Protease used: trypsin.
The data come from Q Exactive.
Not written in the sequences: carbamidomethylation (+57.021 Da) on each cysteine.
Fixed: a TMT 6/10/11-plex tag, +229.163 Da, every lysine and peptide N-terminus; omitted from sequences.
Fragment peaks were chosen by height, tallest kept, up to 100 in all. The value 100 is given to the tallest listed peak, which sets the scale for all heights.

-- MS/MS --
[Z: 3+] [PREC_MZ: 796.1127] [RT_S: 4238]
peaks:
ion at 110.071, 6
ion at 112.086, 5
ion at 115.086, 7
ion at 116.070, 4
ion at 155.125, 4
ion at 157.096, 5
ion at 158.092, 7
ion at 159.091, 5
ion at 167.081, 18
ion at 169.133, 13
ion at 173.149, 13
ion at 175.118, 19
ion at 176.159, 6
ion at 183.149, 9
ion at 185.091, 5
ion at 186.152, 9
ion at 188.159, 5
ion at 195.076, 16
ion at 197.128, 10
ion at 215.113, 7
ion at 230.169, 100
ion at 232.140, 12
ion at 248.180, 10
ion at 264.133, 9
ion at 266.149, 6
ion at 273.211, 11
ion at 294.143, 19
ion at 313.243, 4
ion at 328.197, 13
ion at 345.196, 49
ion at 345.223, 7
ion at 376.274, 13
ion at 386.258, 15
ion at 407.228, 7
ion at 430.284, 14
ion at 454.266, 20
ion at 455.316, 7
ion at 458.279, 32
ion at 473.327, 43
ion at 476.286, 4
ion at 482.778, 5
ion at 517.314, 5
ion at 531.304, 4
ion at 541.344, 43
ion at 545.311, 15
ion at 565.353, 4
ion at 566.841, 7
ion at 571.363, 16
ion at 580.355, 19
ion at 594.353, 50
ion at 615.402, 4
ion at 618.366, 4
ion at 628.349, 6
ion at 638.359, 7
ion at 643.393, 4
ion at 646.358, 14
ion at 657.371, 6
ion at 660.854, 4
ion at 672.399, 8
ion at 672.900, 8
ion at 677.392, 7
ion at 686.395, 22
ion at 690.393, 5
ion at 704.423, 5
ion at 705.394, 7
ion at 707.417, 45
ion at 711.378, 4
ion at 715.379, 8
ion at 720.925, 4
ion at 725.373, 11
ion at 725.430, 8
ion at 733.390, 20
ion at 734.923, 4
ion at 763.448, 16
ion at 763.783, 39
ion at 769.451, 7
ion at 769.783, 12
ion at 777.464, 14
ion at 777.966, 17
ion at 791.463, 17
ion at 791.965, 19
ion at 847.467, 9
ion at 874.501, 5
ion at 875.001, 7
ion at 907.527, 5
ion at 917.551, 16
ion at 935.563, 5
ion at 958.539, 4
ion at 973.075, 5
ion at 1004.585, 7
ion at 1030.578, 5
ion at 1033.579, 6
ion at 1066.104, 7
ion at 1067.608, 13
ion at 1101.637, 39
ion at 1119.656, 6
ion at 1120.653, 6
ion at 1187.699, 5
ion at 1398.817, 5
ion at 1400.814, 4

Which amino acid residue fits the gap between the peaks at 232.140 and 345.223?
The residue mass of leucine or isoleucine (L/I) is 113.084, which matches the gap of 113.083.

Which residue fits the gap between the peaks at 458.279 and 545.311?
Peak-to-peak difference 87.032; matches serine (S), residue mass 87.032.

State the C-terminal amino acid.
R = arginine.

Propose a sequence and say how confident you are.
DLSTSPKPSPIPS[Phospho]PVLGR, 99%

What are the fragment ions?
immonium R-NH3 112.09; internal SP-CO 157.10; y1-NH3 158.09; internal SP-H2O 167.08; internal PV-CO 169.13; y1 175.12; internal SP 185.09; internal PV 197.13; y2-NH3 215.11; intact tag 230.17; y2 232.14; y3-NH3 328.20; b1 345.20; y3 345.22; a2 430.28; internal PK 455.32; b2 458.28; a3 517.31; y5 541.34; b3 545.31; b7++ 594.35; a4 618.37; b4-H2O 628.35; internal TSPK 643.39; b4 646.36; b9-H2O++ 677.39; b9++ 686.40; a5 705.39; y7-H3PO4 707.42; b5-H2O 715.38; b5 733.39; b10++ 734.92; p-H3PO4+++ 763.45; p-H3PO4+++ isotope 763.78; b11++ 791.46; b11++ isotope 791.97; b13-H3PO4++ 874.50; b13-H3PO4++ isotope 875.00; y9-H3PO4 917.55; y10-H3PO4 1004.59; y11-H3PO4 1101.64; b7 1187.70

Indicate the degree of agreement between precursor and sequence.
From the calculated m/z, 796.1098, an error of +3.7 ppm follows.

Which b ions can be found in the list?
b1, b2, b3, b4, b5, b7, b9, b10 and b11.

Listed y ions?
y1, y2, y3 and y5.